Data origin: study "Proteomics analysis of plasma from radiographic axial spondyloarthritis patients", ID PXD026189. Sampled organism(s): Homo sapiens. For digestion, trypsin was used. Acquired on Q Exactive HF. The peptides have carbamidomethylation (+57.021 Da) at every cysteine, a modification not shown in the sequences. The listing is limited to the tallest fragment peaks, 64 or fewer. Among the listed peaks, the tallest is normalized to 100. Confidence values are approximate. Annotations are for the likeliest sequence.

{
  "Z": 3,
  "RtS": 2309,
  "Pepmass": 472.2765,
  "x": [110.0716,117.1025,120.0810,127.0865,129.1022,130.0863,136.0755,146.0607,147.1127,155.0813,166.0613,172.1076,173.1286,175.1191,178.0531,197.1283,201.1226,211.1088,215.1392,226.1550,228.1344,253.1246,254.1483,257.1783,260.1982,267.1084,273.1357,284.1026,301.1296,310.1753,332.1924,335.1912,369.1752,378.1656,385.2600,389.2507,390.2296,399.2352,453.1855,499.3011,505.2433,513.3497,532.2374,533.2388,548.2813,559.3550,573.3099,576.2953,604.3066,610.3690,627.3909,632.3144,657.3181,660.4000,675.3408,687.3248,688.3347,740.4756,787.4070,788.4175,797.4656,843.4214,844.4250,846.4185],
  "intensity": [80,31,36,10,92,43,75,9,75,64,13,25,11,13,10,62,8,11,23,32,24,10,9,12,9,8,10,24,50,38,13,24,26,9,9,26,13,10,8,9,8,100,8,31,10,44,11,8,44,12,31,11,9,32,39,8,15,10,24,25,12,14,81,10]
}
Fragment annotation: 147.11 -> y1 +K, 513.35 -> y4 +PLR, 257.18 -> y4(2+), 627.39 -> y5 +N, 740.48 -> y6 +L, 505.24 -> b4, 253.12 -> b4(2+), 604.31 -> b5 +V, 675.34 -> b6 +A, 129.10 -> y1-H2O, 130.09 -> y1-NH3, 610.37 -> y5-NH3
What it could be:
1. KGEW(kyn)VALNPLRK (more likely than not)
Precursor neutral mass: 1413.808 Da